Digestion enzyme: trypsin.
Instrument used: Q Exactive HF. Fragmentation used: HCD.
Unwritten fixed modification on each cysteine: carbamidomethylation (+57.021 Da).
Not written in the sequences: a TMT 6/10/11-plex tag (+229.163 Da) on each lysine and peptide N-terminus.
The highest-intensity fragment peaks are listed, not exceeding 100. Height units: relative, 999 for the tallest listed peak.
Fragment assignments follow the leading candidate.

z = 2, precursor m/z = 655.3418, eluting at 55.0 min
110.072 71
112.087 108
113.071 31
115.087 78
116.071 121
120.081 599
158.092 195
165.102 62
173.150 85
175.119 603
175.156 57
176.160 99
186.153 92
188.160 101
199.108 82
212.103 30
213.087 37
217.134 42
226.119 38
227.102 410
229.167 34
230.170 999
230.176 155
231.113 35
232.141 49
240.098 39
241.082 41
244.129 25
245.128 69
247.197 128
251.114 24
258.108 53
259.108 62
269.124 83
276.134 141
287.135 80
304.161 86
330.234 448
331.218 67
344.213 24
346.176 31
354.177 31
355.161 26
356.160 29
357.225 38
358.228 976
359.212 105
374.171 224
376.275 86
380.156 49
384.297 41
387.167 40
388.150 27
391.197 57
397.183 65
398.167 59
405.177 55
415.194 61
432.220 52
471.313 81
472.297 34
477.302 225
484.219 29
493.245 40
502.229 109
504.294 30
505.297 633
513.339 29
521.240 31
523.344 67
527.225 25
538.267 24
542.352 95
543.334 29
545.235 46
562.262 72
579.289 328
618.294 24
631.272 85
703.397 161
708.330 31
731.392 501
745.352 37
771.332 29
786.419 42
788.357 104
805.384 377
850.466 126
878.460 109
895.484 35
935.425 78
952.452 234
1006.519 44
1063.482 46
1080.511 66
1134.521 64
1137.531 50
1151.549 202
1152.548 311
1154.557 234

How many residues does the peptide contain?
8 residues long.

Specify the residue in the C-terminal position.
R, arginine.

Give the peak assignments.
175.119 → y1
304.161 → y2
432.220 → y3
579.289 → y4
708.330 → y5
805.384 → y6
952.452 → y7
358.228 → b1
505.297 → b2
731.392 → b4
878.460 → b5
1006.519 → b6
158.092 → y1-NH3
287.135 → y2-NH3
415.194 → y3-NH3
562.262 → y4-NH3
788.357 → y6-NH3
935.425 → y7-NH3
330.234 → a1
477.302 → a2
703.397 → a4
850.466 → a5
199.108 → int(PE-CO)
217.134 → int(FP-CO)
227.102 → int(PE)
240.098 → int(QE-H2O)
245.128 → int(FP)
258.108 → int(QE)
276.134 → int(FQ)
356.160 → int(FPE-H2O)
374.171 → int(FPE)
387.167 → int(EFQ-H2O)
405.177 → int(EFQ)
502.229 → int(PEFQ)
521.240 → int(FPEF)
631.272 → int(PEFQE)
112.087 → immonium R-NH3
120.081 → immonium F
230.170 → whole tag

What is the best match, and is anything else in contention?
- QFPEFQER	almost certain

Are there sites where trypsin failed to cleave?
Missed sites: 0.